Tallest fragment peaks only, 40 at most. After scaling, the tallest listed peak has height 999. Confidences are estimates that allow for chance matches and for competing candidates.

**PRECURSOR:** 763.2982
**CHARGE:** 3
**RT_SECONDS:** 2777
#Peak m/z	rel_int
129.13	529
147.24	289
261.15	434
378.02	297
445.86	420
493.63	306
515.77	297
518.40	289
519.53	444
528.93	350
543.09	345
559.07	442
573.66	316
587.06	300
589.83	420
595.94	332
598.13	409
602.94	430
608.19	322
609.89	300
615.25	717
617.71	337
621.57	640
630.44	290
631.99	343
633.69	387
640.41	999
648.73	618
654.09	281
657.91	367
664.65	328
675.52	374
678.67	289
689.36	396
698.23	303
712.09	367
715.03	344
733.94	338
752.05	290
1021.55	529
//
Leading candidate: KVSQHDNDDC(+57.02)DAAGS(+79.97)TDMNK - 45%; else KVS(+79.97)QHDNDDC(+57.02)DAAGSTDMNK - 30%; else KVSQHDNDDC(+57.02)DAAGST(+79.97)DMNK - 10%
Source protein: Rho-GTPase-activating protein RGD3 (RGD3, P38870)
Residues: 354-373
Precursor neutral mass: 2286.873 Da
Annotation, assuming the first: 147.24: y1, 261.15: y2, 608.19: y5, 657.91: b11^2, 129.13: y1-H2O

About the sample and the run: The specimen is from Saccharomyces cerevisiae. The proteins underwent trypsin digestion. The peptides were measured on Orbitrap Fusion Lumos. Fragment m/z values are accurate only to about 0.5.